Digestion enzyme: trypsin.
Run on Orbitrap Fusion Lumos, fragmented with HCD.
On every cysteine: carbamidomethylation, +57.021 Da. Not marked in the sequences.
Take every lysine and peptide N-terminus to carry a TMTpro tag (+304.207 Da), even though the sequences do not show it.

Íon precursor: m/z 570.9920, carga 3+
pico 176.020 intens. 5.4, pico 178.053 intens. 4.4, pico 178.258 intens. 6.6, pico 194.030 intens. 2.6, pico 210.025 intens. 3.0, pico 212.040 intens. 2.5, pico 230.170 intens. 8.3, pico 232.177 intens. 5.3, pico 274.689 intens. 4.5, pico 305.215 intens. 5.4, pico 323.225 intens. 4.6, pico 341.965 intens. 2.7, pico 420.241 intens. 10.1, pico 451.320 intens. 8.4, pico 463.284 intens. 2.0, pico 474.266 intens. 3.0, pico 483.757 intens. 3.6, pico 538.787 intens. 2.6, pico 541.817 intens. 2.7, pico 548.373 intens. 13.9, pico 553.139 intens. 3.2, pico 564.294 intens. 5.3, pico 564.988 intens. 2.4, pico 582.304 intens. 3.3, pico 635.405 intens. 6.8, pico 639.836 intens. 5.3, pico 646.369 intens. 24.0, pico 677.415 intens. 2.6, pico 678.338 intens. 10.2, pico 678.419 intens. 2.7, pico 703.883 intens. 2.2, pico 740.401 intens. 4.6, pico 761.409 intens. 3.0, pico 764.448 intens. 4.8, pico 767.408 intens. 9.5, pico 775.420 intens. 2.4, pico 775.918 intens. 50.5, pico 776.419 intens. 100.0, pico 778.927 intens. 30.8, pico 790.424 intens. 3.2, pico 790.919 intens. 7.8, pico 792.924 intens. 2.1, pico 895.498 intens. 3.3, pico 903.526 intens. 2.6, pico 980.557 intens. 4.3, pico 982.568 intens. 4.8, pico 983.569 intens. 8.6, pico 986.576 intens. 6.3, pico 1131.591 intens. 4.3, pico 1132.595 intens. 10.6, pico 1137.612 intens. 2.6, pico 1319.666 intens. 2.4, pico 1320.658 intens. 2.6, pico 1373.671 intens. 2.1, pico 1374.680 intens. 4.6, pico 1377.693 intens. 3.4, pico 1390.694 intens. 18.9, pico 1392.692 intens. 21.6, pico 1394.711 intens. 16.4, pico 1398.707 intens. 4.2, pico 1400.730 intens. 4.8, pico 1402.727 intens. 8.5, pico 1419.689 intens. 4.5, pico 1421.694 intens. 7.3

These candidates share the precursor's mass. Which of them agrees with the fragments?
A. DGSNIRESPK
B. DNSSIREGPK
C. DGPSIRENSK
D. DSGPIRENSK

Best fit: A
Matched b and y ions per candidate: 12 for A, 6 for B, 3 for C and 4 for D.

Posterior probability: 0.99
Interpreted peaks: 274.689 y(2) 2+; 305.215 cleaved tag; 420.241 b(1); 451.320 y(1); 474.266 b(6) 2+; 538.787 b(7) 2+; 548.373 y(2); 564.294 b(3); 564.988 precursor-H2O 3+; 582.304 b(8) 2+; 635.405 y(3); 646.369 y(9) 2+; 678.338 b(4); 764.448 y(4); 903.526 y(5)-NH3